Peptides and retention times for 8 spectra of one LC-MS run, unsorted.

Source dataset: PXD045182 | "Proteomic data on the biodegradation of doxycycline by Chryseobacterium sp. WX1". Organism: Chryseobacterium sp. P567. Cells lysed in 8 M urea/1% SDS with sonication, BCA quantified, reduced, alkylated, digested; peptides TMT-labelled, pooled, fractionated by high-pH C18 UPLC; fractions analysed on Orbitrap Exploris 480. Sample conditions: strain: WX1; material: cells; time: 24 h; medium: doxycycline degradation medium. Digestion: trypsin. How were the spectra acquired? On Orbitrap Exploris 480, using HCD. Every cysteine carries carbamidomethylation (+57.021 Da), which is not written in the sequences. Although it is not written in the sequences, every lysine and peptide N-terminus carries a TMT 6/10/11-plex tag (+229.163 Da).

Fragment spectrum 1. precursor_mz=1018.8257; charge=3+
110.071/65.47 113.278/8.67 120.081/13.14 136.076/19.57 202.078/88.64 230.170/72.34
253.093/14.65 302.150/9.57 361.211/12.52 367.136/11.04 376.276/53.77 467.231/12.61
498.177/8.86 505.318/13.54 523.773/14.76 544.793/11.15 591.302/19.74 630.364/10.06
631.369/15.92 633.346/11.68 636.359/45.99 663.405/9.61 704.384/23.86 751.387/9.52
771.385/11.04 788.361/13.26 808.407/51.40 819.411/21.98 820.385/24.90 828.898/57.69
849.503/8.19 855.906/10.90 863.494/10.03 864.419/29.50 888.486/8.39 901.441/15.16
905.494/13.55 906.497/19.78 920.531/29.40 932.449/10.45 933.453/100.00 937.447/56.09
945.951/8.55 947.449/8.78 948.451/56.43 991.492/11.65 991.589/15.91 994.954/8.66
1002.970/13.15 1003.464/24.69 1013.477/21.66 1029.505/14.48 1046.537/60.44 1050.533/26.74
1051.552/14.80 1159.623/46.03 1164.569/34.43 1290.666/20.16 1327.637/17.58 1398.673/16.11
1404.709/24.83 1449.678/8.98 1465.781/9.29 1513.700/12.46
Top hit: MTELNDLLMNHDAYNLEGDMEK
Posterior probability: 0.98
Close rivals: nothing close
Ion assignments:
110.071/65.47(imm H) 113.278/8.67(?) 120.081/13.14(?) 136.076/19.57(imm Y) 202.078/88.64(?) 230.170/72.34(intact tag)
253.093/14.65(internal HD) 302.150/9.57(?) 361.211/12.52(b1) 367.136/11.04(internal NHD) 376.276/53.77(y1) 467.231/12.61(?)
498.177/8.86(internal MNHD) 505.318/13.54(y2) 523.773/14.76(?) 544.793/11.15(?) 591.302/19.74(b3) 630.364/10.06(?)
631.369/15.92(?) 633.346/11.68(?) 636.359/45.99(y3) 663.405/9.61(?) 704.384/23.86(b4) 751.387/9.52(y4)
771.385/11.04(b11²⁺) 788.361/13.26(?) 808.407/51.40(y5) 819.411/21.98(?) 820.385/24.90(b12-NH3²⁺) 828.898/57.69(b12²⁺)
849.503/8.19(?) 855.906/10.90(b13-NH3²⁺) 863.494/10.03(?) 864.419/29.50(b13²⁺) 888.486/8.39(?) 901.441/15.16(?)
905.494/13.55(?) 906.497/19.78(?) 920.531/29.40(?) 932.449/10.45(?) 933.453/100.00(b6) 937.447/56.09(y6)
945.951/8.55(b14²⁺) 947.449/8.78(?) 948.451/56.43(?) 991.492/11.65(?) 991.589/15.91(?) 994.954/8.66(?)
1002.970/13.15(b15²⁺) 1003.464/24.69(b15²⁺ iso1) 1013.477/21.66(?) 1029.505/14.48(b7-NH3) 1046.537/60.44(b7) 1050.533/26.74(y7)
1051.552/14.80(?) 1159.623/46.03(b8) 1164.569/34.43(y8) 1290.666/20.16(b9) 1327.637/17.58(y9) 1398.673/16.11(y10)
1404.709/24.83(b10) 1449.678/8.98(?) 1465.781/9.29(?) 1513.700/12.46(y11)
Retention time: 41.7 min

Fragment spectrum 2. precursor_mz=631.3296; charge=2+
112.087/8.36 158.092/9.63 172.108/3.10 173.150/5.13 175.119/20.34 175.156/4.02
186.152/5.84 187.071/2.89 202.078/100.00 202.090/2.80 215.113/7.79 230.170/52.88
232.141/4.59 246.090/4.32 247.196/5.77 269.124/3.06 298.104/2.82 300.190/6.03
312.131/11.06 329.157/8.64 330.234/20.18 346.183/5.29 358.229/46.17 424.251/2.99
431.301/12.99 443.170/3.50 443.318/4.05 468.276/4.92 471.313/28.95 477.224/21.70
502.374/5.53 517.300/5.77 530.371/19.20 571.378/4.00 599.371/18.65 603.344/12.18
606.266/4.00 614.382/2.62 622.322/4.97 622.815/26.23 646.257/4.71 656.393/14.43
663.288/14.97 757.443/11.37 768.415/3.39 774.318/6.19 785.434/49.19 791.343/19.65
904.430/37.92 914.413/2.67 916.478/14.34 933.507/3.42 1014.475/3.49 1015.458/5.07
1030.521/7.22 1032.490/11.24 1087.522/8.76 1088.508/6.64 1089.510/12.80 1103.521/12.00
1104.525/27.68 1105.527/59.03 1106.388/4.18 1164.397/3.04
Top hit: QLQGEMNGR
Posterior probability: 0.99
Close rivals: nothing close
Ion assignments:
112.087/8.36(imm R-NH3) 158.092/9.63(y1-NH3) 172.108/3.10(?) 173.150/5.13(?) 175.119/20.34(y1) 175.156/4.02(?)
186.152/5.84(?) 187.071/2.89(internal GE) 202.078/100.00(?) 202.090/2.80(?) 215.113/7.79(y2-NH3) 230.170/52.88(intact tag)
232.141/4.59(y2) 246.090/4.32(internal MN) 247.196/5.77(?) 269.124/3.06(?) 298.104/2.82(?) 300.190/6.03(?)
312.131/11.06(?) 329.157/8.64(y3-NH3) 330.234/20.18(a1) 346.183/5.29(y3) 358.229/46.17(b1) 424.251/2.99(?)
431.301/12.99(?) 443.170/3.50(?) 443.318/4.05(a2) 468.276/4.92(?) 471.313/28.95(b2) 477.224/21.70(y4)
502.374/5.53(?) 517.300/5.77(?) 530.371/19.20(?) 571.378/4.00(a3) 599.371/18.65(b3) 603.344/12.18(?)
606.266/4.00(y5) 614.382/2.62(?) 622.322/4.97(parent-H2O²⁺) 622.815/26.23(parent-NH3²⁺) 646.257/4.71(y6-NH3) 656.393/14.43(b4)
663.288/14.97(y6) 757.443/11.37(a5) 768.415/3.39(b5-NH3) 774.318/6.19(y7-NH3) 785.434/49.19(b5) 791.343/19.65(y7)
904.430/37.92(y8) 914.413/2.67(?) 916.478/14.34(b6) 933.507/3.42(?) 1014.475/3.49(?) 1015.458/5.07(?)
1030.521/7.22(b7) 1032.490/11.24(?) 1087.522/8.76(?) 1088.508/6.64(?) 1089.510/12.80(?) 1103.521/12.00(?)
1104.525/27.68(?) 1105.527/59.03(?) 1106.388/4.18(?) 1164.397/3.04(?)
Retention time: 15.2 min

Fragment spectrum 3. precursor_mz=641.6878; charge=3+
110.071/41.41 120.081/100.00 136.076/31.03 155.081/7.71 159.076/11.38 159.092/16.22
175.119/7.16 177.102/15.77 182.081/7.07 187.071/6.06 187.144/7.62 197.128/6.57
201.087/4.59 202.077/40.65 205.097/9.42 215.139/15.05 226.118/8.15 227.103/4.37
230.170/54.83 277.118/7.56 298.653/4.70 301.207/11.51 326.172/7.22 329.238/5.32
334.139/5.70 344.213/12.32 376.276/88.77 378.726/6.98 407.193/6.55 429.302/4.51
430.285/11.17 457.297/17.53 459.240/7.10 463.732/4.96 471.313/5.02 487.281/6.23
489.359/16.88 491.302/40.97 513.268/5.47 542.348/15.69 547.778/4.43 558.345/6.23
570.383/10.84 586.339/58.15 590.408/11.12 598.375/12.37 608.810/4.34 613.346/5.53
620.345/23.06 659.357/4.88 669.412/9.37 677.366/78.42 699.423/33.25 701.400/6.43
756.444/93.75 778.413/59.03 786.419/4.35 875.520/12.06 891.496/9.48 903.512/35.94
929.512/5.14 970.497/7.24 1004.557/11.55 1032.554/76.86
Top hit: NIEIGFEITGEDK
Posterior probability: 0.99
Close rivals: nothing close
Ion assignments:
110.071/41.41(?) 120.081/100.00(imm F) 136.076/31.03(?) 155.081/7.71(?) 159.076/11.38(internal TG) 159.092/16.22(?)
175.119/7.16(?) 177.102/15.77(internal GF-CO) 182.081/7.07(?) 187.071/6.06(internal GE) 187.144/7.62(internal IT-CO) 197.128/6.57(internal IT-H2O)
201.087/4.59(?) 202.077/40.65(?) 205.097/9.42(internal GF) 215.139/15.05(internal IT) 226.118/8.15(?) 227.103/4.37(?)
230.170/54.83(intact tag) 277.118/7.56(internal FE) 298.653/4.70(?) 301.207/11.51(?) 326.172/7.22(?) 329.238/5.32(?)
334.139/5.70(internal GFE) 344.213/12.32(b1) 376.276/88.77(y1) 378.726/6.98(?) 407.193/6.55(?) 429.302/4.51(a2)
430.285/11.17(?) 457.297/17.53(b2) 459.240/7.10(?) 463.732/4.96(?) 471.313/5.02(?) 487.281/6.23(?)
489.359/16.88(?) 491.302/40.97(y2) 513.268/5.47(?) 542.348/15.69(?) 547.778/4.43(?) 558.345/6.23(a3)
570.383/10.84(?) 586.339/58.15(b3) 590.408/11.12(?) 598.375/12.37(?) 608.810/4.34(?) 613.346/5.53(?)
620.345/23.06(y3) 659.357/4.88(y4-H2O) 669.412/9.37(?) 677.366/78.42(y4) 699.423/33.25(b4) 701.400/6.43(?)
756.444/93.75(b5) 778.413/59.03(y5) 786.419/4.35(?) 875.520/12.06(a6) 891.496/9.48(y6) 903.512/35.94(b6)
929.512/5.14(?) 970.497/7.24(?) 1004.557/11.55(a7) 1032.554/76.86(b7)
Retention time: 38.7 min

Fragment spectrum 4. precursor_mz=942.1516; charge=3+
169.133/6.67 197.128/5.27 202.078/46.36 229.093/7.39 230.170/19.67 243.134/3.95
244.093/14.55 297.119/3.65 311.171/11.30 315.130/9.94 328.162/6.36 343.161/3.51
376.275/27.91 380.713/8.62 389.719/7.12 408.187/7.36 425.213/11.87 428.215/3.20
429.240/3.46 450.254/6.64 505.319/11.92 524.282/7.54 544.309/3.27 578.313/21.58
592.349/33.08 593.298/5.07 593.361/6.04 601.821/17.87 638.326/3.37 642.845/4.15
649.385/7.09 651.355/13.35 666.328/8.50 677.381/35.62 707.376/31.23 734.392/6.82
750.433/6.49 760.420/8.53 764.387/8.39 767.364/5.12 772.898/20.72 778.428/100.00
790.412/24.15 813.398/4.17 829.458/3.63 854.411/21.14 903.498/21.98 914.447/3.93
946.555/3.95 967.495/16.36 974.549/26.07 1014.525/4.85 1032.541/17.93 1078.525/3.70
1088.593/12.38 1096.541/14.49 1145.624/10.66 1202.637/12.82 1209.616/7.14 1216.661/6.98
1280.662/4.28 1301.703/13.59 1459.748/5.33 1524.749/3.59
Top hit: GYQVTPVNNVNEALELM[Oxidation]DSEK
Posterior probability: 0.99
Close rivals: nothing close
Ion assignments:
169.133/6.67(internal PV-CO) 197.128/5.27(internal PV) 202.078/46.36(?) 229.093/7.39(internal NN) 230.170/19.67(intact tag) 243.134/3.95(internal LE)
244.093/14.55(internal NE) 297.119/3.65(internal NEA-H2O) 311.171/11.30(internal PVN) 315.130/9.94(internal NEA) 328.162/6.36(internal VNN) 343.161/3.51(internal VNE)
376.275/27.91(y1) 380.713/8.62(?) 389.719/7.12(?) 408.187/7.36(?) 425.213/11.87(internal PVNN) 428.215/3.20(internal NEAL)
429.240/3.46(?) 450.254/6.64(b2) 505.319/11.92(y2) 524.282/7.54(internal PVNNV) 544.309/3.27(?) 578.313/21.58(b3)
592.349/33.08(y3) 593.298/5.07(?) 593.361/6.04(?) 601.821/17.87(?) 638.326/3.37(internal PVNNVN) 642.845/4.15(?)
649.385/7.09(a4) 651.355/13.35(?) 666.328/8.50(?) 677.381/35.62(b4) 707.376/31.23(y4) 734.392/6.82(?)
750.433/6.49(a5) 760.420/8.53(b5-H2O) 764.387/8.39(?) 767.364/5.12(?) 772.898/20.72(?) 778.428/100.00(b5)
790.412/24.15(y5-CH4SO) 813.398/4.17(?) 829.458/3.63(?) 854.411/21.14(y5) 903.498/21.98(y6-CH4SO) 914.447/3.93(?)
946.555/3.95(a7) 967.495/16.36(y6) 974.549/26.07(b7) 1014.525/4.85(?) 1032.541/17.93(y7-CH4SO) 1078.525/3.70(y7-H2O)
1088.593/12.38(b8) 1096.541/14.49(y7) 1145.624/10.66(y8-CH4SO) 1202.637/12.82(b9) 1209.616/7.14(y8) 1216.661/6.98(y9-CH4SO)
1280.662/4.28(y9) 1301.703/13.59(b10) 1459.748/5.33(y11-CH4SO) 1524.749/3.59(?)
Retention time: 35.7 min

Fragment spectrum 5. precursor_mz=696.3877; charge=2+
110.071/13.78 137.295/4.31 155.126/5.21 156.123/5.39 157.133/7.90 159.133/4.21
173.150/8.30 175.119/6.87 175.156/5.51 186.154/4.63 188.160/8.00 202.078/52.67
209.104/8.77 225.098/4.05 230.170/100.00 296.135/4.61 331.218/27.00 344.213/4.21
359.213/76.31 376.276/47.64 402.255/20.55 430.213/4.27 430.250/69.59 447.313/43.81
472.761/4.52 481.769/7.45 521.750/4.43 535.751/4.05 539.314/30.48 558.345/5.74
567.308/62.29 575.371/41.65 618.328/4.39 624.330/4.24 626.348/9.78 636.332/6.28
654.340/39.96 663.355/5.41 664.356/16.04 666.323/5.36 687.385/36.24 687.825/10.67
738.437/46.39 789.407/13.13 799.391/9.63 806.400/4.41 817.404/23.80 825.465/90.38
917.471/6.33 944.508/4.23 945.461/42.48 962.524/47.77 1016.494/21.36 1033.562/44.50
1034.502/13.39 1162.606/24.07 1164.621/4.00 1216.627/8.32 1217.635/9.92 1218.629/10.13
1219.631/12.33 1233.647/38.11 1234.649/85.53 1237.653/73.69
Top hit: EAHSYQAK
Posterior probability: 0.99
Close rivals: nothing close
Ion assignments:
110.071/13.78(imm H) 137.295/4.31(?) 155.126/5.21(?) 156.123/5.39(?) 157.133/7.90(?) 159.133/4.21(?)
173.150/8.30(?) 175.119/6.87(?) 175.156/5.51(?) 186.154/4.63(?) 188.160/8.00(?) 202.078/52.67(?)
209.104/8.77(internal AH) 225.098/4.05(internal HS) 230.170/100.00(intact tag) 296.135/4.61(internal AHS) 331.218/27.00(a1) 344.213/4.21(?)
359.213/76.31(b1) 376.276/47.64(y1) 402.255/20.55(a2) 430.213/4.27(?) 430.250/69.59(b2) 447.313/43.81(y2)
472.761/4.52(y6-H2O²⁺) 481.769/7.45(y6²⁺) 521.750/4.43(?) 535.751/4.05(?) 539.314/30.48(a3) 558.345/5.74(y3-NH3)
567.308/62.29(b3) 575.371/41.65(y3) 618.328/4.39(?) 624.330/4.24(?) 626.348/9.78(a4) 636.332/6.28(b4-H2O)
654.340/39.96(b4) 663.355/5.41(?) 664.356/16.04(?) 666.323/5.36(?) 687.385/36.24(parent-H2O²⁺) 687.825/10.67(?)
738.437/46.39(y4) 789.407/13.13(a5) 799.391/9.63(b5-H2O) 806.400/4.41(?) 817.404/23.80(b5) 825.465/90.38(y5)
917.471/6.33(a6) 944.508/4.23(y6-H2O) 945.461/42.48(b6) 962.524/47.77(y6) 1016.494/21.36(b7) 1033.562/44.50(y7)
1034.502/13.39(?) 1162.606/24.07(?) 1164.621/4.00(?) 1216.627/8.32(?) 1217.635/9.92(?) 1218.629/10.13(?)
1219.631/12.33(?) 1233.647/38.11(?) 1234.649/85.53(?) 1237.653/73.69(?)
Retention time: 11.3 min

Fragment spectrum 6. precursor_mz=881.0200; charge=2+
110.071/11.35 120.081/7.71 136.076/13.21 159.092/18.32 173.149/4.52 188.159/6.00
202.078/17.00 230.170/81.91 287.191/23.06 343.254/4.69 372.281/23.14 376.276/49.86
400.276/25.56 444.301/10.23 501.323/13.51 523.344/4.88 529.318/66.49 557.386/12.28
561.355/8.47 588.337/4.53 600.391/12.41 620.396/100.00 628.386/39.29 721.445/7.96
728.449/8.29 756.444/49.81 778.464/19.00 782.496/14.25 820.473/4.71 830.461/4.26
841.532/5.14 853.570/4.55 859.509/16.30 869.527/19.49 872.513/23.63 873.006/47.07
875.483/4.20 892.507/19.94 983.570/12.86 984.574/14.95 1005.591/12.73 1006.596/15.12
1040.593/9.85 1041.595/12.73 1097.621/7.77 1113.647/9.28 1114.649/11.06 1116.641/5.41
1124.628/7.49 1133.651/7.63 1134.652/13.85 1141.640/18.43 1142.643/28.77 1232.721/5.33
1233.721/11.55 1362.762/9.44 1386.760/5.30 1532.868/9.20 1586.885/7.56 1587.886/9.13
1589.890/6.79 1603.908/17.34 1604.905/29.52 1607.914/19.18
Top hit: GIEVQLNGTPFK
Posterior probability: 0.99
Close rivals: nothing close
Ion assignments:
110.071/11.35(?) 120.081/7.71(imm F) 136.076/13.21(?) 159.092/18.32(?) 173.149/4.52(?) 188.159/6.00(?)
202.078/17.00(?) 230.170/81.91(intact tag) 287.191/23.06(b1) 343.254/4.69(?) 372.281/23.14(a2) 376.276/49.86(y1)
400.276/25.56(b2) 444.301/10.23(?) 501.323/13.51(a3) 523.344/4.88(y2) 529.318/66.49(b3) 557.386/12.28(?)
561.355/8.47(?) 588.337/4.53(?) 600.391/12.41(a4) 620.396/100.00(y3) 628.386/39.29(b4) 721.445/7.96(y4)
728.449/8.29(a5) 756.444/49.81(b5) 778.464/19.00(y5) 782.496/14.25(?) 820.473/4.71(?) 830.461/4.26(?)
841.532/5.14(a6) 853.570/4.55(?) 859.509/16.30(?) 869.527/19.49(b6) 872.513/23.63(parent-NH3²⁺) 873.006/47.07(?)
875.483/4.20(y6-NH3) 892.507/19.94(y6) 983.570/12.86(b7) 984.574/14.95(b7 iso1) 1005.591/12.73(y7) 1006.596/15.12(y7 iso1)
1040.593/9.85(b8) 1041.595/12.73(b8 iso1) 1097.621/7.77(?) 1113.647/9.28(a9) 1114.649/11.06(a9 iso1) 1116.641/5.41(?)
1124.628/7.49(?) 1133.651/7.63(y8) 1134.652/13.85(?) 1141.640/18.43(b9) 1142.643/28.77(?) 1232.721/5.33(y9)
1233.721/11.55(?) 1362.762/9.44(?) 1386.760/5.30(?) 1532.868/9.20(?) 1586.885/7.56(?) 1587.886/9.13(?)
1589.890/6.79(?) 1603.908/17.34(?) 1604.905/29.52(?) 1607.914/19.18(?)
Retention time: 36.9 min

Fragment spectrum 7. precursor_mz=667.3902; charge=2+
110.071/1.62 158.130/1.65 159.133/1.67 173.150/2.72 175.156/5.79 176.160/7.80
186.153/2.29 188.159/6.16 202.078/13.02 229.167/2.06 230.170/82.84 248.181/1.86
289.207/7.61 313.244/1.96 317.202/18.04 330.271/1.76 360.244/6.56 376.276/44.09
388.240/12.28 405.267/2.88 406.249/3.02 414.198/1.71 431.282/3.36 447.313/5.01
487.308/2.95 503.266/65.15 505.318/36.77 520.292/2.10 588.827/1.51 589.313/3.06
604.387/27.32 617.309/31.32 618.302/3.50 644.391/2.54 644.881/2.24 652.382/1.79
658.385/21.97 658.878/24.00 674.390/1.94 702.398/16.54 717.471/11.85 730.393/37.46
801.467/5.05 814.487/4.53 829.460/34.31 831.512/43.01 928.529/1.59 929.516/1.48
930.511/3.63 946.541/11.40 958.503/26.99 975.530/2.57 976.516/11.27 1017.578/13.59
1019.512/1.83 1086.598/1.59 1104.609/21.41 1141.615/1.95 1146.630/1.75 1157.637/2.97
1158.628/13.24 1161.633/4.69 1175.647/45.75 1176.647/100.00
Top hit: SADNLVEK
Posterior probability: 0.99
Close rivals: nothing close
Ion assignments:
110.071/1.62(?) 158.130/1.65(?) 159.133/1.67(?) 173.150/2.72(?) 175.156/5.79(?) 176.160/7.80(?)
186.153/2.29(?) 188.159/6.16(?) 202.078/13.02(?) 229.167/2.06(?) 230.170/82.84(intact tag) 248.181/1.86(?)
289.207/7.61(a1) 313.244/1.96(?) 317.202/18.04(b1) 330.271/1.76(?) 360.244/6.56(a2) 376.276/44.09(y1)
388.240/12.28(b2) 405.267/2.88(?) 406.249/3.02(?) 414.198/1.71(internal ADNL) 431.282/3.36(?) 447.313/5.01(?)
487.308/2.95(y2-H2O) 503.266/65.15(b3) 505.318/36.77(y2) 520.292/2.10(?) 588.827/1.51(?) 589.313/3.06(a4)
604.387/27.32(y3) 617.309/31.32(b4) 618.302/3.50(?) 644.391/2.54(?) 644.881/2.24(?) 652.382/1.79(?)
658.385/21.97(parent-H2O²⁺) 658.878/24.00(parent-NH3²⁺) 674.390/1.94(?) 702.398/16.54(a5) 717.471/11.85(y4) 730.393/37.46(b5)
801.467/5.05(a6) 814.487/4.53(y5-NH3) 829.460/34.31(b6) 831.512/43.01(y5) 928.529/1.59(y6-H2O) 929.516/1.48(y6-NH3)
930.511/3.63(a7) 946.541/11.40(y6) 958.503/26.99(b7) 975.530/2.57(?) 976.516/11.27(?) 1017.578/13.59(y7)
1019.512/1.83(?) 1086.598/1.59(?) 1104.609/21.41(?) 1141.615/1.95(?) 1146.630/1.75(?) 1157.637/2.97(?)
1158.628/13.24(?) 1161.633/4.69(?) 1175.647/45.75(?) 1176.647/100.00(?)
Retention time: 22.4 min

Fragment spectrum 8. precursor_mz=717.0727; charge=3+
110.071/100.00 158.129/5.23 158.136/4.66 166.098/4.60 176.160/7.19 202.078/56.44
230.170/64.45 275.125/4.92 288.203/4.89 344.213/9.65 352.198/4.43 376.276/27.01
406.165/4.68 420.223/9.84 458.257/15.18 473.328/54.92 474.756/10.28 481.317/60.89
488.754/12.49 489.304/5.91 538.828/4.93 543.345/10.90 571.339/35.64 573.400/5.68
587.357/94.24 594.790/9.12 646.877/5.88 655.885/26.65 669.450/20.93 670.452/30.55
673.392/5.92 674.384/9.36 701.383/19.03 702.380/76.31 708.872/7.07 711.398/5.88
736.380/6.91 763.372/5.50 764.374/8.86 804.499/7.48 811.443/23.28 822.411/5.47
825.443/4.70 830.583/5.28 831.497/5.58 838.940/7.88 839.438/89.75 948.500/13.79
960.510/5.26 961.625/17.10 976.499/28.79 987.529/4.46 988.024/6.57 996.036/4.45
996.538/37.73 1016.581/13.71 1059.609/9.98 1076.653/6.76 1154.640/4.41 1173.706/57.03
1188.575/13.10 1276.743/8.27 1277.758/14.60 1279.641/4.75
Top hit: NNLMHHPDMKPK
Posterior probability: 0.99
Close rivals: nothing close
Ion assignments:
110.071/100.00(imm H) 158.129/5.23(?) 158.136/4.66(?) 166.098/4.60(?) 176.160/7.19(?) 202.078/56.44(?)
230.170/64.45(intact tag) 275.125/4.92(internal HH) 288.203/4.89(?) 344.213/9.65(b1) 352.198/4.43(?) 376.276/27.01(y1)
406.165/4.68(internal MHH) 420.223/9.84(b5²⁺) 458.257/15.18(b2) 473.328/54.92(y2) 474.756/10.28(?) 481.317/60.89(y4²⁺)
488.754/12.49(b6²⁺) 489.304/5.91(internal MK) 538.828/4.93(y5²⁺) 543.345/10.90(a3) 571.339/35.64(b3) 573.400/5.68(?)
587.357/94.24(y6²⁺) 594.790/9.12(b8²⁺) 646.877/5.88(y7-H2O²⁺) 655.885/26.65(y7²⁺) 669.450/20.93(?) 670.452/30.55(?)
673.392/5.92(?) 674.384/9.36(a4) 701.383/19.03(internal PDMK) 702.380/76.31(b4) 708.872/7.07(?) 711.398/5.88(parent-NH3³⁺)
736.380/6.91(?) 763.372/5.50(?) 764.374/8.86(?) 804.499/7.48(?) 811.443/23.28(a5) 822.411/5.47(b5-NH3)
825.443/4.70(?) 830.583/5.28(y3) 831.497/5.58(?) 838.940/7.88(b10²⁺) 839.438/89.75(b5) 948.500/13.79(a6)
960.510/5.26(?) 961.625/17.10(y4) 976.499/28.79(b6) 987.529/4.46(?) 988.024/6.57(?) 996.036/4.45(?)
996.538/37.73(?) 1016.581/13.71(?) 1059.609/9.98(?) 1076.653/6.76(y5) 1154.640/4.41(?) 1173.706/57.03(y6)
1188.575/13.10(b8) 1276.743/8.27(?) 1277.758/14.60(?) 1279.641/4.75(?)
Retention time: 19.2 min